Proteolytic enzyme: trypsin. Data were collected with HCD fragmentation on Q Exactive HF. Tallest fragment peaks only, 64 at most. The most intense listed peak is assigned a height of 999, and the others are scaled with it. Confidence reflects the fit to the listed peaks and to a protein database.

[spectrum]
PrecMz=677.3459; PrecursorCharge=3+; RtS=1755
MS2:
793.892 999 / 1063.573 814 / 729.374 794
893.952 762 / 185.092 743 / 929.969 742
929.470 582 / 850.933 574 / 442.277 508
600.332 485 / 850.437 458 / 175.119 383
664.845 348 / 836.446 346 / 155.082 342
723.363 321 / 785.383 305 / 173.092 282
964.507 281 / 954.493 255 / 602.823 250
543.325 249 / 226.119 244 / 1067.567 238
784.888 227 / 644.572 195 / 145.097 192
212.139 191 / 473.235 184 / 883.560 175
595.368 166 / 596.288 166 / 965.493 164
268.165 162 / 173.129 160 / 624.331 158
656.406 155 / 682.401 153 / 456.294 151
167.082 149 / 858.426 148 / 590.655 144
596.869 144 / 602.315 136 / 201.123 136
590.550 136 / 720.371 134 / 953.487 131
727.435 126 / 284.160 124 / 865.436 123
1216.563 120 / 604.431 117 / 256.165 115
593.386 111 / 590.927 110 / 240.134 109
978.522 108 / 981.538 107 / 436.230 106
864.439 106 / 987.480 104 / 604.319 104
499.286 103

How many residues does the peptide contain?
The peptide is 19 residues long.

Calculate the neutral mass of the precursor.
The neutral mass is 2029.016 Da, from (m/z − 1.00728) × 3.

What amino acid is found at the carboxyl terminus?
Arginine (R)

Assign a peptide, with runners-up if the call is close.
ATASLEEESNDALSPAIRR
Match confidence: 0.99

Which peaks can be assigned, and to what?
145.10: a2, 155.08: b2-H2O, 167.08: int. SP-H2O, 173.09: b2, 173.13: int. SL-CO, 175.12: y1, 185.09: int. SP, 201.12: int. SL, 226.12: b3-H2O, 442.28: y8^2+, 595.37: y5-NH3, 600.33: y11^2+, 664.85: y12^2+, 682.40: y6-NH3, 720.37: y13-H2O^2+, 729.37: y13^2+, 784.89: y14-H2O^2+, 785.38: y14-NH3^2+, 793.89: y14^2+, 850.44: y15^2+, 850.93: y15^2+ iso1, 883.56: y8, 893.95: y16^2+, 929.47: y17^2+, 929.97: y17^2+ iso1, 981.54: y9-NH3

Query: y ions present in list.
y1, y8, y11, y12, y13, y14, y15, y16 and y17.

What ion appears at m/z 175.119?
The signal at m/z 175.119 corresponds to y1, namely the last residue (R), charge 1+.